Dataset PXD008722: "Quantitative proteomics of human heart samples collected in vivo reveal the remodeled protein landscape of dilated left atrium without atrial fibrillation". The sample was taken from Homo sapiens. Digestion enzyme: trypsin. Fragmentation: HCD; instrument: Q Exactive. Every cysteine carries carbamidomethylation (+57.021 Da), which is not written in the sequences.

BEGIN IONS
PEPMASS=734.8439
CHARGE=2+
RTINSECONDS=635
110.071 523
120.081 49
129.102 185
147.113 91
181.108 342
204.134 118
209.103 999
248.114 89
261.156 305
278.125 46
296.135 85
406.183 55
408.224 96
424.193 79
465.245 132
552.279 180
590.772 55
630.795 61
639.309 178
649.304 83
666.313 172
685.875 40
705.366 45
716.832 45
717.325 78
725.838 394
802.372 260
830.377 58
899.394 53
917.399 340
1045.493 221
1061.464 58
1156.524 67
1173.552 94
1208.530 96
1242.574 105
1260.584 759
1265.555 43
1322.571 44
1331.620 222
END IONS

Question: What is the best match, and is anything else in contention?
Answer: HASQKDYSSGFGGK 99%

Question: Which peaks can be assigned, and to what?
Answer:
y1	147.113
y2	204.134
y3	261.156
y4	408.224
y5	465.245
y7	639.309
y8	802.372
y10	1045.493
y11	1173.552
y12	1260.584
y12^2+	630.795
y13	1331.620
y13^2+	666.313
b2	209.103
b3	296.135
b4	424.193
b7	830.377
b10	1061.464
b11	1208.530
b12	1265.555
b13	1322.571
y1-H2O	129.102
y11-NH3	1156.524
y12-H2O	1242.574
b3-H2O	278.125
b4-H2O	406.183
b6-H2O	649.304
b8-H2O	899.394
a2	181.108
prec-H2O^2+	725.838
H immonium	110.071
F immonium	120.081

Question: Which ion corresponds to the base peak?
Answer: m/z 209.103 is labelled b2, which refers to the first 2 residues (HA), charge 1+.

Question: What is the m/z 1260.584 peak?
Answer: The peak at m/z 1260.584 comes from y12, that is, the last 12 residues (SQKDYSSGFGGK), charge 1+.

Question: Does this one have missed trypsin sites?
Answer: n = 1; after K5.

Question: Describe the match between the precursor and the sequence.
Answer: The calculated m/z comes out at 734.8444, for an error of -0.7 ppm.